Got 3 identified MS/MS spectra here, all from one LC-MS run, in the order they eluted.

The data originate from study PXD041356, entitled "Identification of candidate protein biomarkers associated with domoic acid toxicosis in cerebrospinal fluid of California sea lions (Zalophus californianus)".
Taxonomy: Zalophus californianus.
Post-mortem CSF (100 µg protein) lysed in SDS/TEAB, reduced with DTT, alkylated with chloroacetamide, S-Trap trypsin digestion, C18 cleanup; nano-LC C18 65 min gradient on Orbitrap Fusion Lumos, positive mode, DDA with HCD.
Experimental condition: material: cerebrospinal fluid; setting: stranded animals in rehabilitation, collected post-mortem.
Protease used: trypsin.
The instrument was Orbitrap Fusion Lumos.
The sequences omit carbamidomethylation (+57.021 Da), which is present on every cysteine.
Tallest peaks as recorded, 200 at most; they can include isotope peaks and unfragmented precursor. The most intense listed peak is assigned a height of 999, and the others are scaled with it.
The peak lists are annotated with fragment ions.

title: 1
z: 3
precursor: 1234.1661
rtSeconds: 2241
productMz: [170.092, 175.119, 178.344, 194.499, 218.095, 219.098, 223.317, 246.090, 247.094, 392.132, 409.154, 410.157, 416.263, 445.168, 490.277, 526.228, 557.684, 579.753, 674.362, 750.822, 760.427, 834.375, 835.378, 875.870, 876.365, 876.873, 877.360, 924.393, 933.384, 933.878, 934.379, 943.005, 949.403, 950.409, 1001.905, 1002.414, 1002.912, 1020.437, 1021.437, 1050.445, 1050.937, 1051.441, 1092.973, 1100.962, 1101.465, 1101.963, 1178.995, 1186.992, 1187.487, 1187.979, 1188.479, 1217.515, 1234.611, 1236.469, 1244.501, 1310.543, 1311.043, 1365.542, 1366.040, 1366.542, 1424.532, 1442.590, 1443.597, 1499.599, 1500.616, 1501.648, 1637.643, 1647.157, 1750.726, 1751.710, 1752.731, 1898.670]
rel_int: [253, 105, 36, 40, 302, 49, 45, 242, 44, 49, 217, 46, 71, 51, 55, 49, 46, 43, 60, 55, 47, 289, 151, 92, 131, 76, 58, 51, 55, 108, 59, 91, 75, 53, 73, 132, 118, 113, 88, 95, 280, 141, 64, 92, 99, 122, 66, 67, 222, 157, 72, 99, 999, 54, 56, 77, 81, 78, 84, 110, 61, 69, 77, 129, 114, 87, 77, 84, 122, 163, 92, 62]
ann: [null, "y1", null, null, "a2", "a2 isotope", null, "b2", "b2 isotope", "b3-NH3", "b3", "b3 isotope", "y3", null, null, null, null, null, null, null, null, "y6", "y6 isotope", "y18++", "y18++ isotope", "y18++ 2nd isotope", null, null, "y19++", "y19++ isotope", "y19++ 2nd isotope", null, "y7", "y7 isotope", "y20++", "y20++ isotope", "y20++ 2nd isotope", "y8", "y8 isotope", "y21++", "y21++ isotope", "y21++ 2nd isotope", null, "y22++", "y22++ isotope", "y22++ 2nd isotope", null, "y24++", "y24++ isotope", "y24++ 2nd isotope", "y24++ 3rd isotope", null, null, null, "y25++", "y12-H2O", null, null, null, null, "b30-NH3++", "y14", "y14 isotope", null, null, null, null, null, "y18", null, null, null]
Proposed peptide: NMYSGGENVQMN[Deamidated]GDTPHDGGHGGGGGGHADCEELQR at M+2 [90%]
Intensity explained: 57%; Protein's organism: Zalophus californianus; Observed mass: 3699.476 Da (M+2 peak); Order not shown by the fragments: N1-M2, S4-M11, G13-D14, G19-G22, G23-H28, C31-E33, L34-Q35

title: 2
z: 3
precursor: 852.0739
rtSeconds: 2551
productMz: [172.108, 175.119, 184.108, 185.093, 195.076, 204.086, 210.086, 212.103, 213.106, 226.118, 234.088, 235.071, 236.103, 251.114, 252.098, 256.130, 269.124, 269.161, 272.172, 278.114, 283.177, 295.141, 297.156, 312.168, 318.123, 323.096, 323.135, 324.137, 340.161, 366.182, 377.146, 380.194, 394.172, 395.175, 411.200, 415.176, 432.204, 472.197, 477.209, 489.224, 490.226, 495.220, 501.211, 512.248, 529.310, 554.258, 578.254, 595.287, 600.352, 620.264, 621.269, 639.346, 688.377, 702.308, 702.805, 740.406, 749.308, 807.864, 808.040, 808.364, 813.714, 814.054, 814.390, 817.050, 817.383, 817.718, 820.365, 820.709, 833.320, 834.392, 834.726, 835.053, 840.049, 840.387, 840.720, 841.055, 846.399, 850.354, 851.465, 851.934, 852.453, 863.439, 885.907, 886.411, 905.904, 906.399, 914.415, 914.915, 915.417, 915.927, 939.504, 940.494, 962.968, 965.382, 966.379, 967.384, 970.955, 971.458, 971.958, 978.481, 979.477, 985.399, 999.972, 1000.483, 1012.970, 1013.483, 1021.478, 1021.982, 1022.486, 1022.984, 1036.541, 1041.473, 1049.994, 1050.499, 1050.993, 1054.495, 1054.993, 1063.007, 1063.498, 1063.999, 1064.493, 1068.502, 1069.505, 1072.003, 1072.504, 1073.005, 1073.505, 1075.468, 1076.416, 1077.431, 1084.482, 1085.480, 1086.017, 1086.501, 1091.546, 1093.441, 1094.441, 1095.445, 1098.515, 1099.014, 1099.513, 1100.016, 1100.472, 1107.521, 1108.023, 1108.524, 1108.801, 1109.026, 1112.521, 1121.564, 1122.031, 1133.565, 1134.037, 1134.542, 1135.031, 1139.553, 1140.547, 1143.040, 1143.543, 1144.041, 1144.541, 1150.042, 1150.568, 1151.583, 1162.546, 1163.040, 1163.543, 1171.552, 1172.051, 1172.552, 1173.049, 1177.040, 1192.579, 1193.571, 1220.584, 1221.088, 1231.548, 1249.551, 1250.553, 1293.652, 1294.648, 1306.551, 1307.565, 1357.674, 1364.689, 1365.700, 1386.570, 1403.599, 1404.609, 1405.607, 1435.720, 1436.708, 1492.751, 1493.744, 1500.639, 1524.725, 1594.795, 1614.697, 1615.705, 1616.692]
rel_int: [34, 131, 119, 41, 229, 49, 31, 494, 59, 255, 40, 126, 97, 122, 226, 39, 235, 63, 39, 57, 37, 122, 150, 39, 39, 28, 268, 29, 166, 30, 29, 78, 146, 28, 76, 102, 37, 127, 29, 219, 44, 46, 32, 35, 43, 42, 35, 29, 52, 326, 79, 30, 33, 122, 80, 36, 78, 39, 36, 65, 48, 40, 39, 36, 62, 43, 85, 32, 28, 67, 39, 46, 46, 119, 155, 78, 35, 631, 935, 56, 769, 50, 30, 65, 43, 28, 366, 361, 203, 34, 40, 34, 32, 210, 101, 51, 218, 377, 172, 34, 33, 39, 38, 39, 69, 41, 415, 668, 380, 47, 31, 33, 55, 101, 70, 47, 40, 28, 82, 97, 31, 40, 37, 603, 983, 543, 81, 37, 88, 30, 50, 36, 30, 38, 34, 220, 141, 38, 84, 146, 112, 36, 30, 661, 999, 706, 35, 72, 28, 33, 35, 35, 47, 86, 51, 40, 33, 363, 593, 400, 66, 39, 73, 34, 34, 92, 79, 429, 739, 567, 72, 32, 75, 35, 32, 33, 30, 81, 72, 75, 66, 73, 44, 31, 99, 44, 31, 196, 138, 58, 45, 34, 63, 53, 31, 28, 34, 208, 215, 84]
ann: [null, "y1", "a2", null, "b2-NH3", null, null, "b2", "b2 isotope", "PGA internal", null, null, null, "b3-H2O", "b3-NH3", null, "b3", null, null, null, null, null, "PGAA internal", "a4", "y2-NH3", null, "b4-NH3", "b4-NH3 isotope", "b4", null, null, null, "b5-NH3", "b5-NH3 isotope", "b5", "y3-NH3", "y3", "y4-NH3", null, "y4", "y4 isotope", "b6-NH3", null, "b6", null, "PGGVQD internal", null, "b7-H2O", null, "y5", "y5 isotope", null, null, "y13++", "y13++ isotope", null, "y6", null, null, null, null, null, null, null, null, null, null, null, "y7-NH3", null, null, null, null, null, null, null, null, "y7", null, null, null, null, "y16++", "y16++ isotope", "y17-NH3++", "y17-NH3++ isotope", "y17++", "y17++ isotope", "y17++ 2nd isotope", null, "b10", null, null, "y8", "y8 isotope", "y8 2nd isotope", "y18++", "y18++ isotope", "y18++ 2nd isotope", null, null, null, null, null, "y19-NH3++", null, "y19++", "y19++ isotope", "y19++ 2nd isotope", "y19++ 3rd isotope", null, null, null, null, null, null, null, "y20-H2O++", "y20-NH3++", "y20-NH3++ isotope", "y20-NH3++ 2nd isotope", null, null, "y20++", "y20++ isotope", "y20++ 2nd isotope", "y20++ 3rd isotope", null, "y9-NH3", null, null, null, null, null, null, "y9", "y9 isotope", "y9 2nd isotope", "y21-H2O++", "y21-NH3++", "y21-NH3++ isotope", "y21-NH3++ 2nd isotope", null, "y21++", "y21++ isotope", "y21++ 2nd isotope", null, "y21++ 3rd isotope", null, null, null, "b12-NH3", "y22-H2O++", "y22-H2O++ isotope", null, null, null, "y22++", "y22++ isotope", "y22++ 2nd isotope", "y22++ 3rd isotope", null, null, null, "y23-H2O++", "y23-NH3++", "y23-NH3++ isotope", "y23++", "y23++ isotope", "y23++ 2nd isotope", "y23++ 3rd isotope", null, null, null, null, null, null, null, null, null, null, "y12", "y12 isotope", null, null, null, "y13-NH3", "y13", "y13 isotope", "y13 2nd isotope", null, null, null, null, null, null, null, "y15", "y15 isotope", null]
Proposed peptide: NPGAATTLGRPNPGGVQDTEMGPCR at M+1 [99%]
Intensity explained: 74%; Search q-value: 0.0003; Protein's organism: Zalophus californianus; Observed mass: 2553.200 Da (M+1 peak); Order not shown by the fragments: N1-P2, P11-N12, G14-V16, P23-C24

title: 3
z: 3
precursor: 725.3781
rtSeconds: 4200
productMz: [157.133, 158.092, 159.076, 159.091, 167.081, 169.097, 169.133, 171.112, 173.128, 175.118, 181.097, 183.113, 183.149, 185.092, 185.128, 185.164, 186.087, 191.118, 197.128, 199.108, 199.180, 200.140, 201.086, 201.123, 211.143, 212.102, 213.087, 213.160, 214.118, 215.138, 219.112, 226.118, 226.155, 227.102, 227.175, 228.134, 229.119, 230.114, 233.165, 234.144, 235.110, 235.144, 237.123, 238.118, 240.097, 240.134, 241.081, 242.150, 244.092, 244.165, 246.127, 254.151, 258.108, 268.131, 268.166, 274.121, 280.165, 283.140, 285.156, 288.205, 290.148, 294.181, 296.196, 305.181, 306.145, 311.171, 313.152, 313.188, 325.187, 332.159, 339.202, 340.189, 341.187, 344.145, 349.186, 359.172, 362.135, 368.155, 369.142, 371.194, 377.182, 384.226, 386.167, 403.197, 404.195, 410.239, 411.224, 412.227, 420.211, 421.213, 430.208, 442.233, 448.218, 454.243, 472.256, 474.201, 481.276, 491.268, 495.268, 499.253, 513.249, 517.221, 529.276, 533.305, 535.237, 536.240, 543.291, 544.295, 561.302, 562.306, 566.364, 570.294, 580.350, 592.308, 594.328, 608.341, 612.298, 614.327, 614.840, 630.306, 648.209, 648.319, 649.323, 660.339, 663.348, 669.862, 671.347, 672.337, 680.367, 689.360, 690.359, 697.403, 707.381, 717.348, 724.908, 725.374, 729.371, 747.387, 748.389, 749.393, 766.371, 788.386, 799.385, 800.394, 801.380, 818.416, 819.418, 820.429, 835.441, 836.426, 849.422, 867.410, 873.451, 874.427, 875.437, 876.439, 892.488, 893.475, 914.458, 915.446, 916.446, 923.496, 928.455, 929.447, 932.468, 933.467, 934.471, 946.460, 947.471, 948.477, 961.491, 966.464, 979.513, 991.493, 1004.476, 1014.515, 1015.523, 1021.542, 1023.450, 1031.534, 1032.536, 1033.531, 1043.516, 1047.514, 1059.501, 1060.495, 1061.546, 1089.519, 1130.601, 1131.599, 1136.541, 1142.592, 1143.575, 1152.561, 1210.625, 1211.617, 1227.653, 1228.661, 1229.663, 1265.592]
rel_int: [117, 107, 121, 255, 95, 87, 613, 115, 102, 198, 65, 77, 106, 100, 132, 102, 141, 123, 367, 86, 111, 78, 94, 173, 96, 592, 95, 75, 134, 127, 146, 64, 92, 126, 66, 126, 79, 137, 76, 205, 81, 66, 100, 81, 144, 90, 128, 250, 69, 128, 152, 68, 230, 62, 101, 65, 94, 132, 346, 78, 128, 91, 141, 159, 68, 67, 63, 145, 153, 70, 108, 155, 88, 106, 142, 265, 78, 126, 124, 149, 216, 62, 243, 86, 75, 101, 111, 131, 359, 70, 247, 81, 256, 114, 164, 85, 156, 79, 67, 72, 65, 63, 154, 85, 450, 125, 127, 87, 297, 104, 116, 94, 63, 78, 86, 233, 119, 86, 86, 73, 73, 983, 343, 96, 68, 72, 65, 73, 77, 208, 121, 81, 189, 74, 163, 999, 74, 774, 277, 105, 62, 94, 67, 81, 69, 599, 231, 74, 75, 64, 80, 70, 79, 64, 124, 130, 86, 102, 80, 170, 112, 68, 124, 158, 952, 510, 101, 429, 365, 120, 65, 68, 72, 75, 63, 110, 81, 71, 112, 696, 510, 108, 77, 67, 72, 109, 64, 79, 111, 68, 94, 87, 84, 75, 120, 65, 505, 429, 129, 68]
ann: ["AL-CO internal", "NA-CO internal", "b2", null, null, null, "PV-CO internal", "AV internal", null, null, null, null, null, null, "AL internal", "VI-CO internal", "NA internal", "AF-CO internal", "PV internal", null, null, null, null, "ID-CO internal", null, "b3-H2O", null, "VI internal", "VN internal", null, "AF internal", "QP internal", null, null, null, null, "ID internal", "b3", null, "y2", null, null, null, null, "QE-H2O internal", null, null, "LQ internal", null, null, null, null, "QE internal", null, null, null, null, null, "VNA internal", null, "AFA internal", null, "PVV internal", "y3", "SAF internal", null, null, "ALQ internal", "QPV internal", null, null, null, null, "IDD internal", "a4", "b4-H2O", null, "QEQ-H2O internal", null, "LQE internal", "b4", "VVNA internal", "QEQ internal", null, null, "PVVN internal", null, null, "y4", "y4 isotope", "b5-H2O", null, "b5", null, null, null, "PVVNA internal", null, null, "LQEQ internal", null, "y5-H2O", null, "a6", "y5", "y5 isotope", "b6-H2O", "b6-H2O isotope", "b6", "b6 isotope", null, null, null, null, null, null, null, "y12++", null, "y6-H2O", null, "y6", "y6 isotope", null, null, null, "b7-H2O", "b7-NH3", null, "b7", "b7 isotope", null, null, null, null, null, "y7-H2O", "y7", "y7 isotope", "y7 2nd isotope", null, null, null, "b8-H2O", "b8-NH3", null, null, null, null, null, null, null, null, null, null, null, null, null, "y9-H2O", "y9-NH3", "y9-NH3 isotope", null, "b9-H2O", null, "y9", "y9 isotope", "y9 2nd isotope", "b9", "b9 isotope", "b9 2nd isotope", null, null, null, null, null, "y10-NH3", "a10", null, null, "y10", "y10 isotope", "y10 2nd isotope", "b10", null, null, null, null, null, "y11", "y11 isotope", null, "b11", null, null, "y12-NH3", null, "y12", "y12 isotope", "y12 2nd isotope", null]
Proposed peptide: ASAFALQEQPVVNAVIDDASK at M+1 [99%]
Intensity explained: 60%; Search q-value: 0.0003; Protein's organism: Zalophus californianus; Observed mass: 2173.112 Da (M+1 peak); Order not shown by the fragments: A1-S2, E8-Q9, N13-A14, S20-K21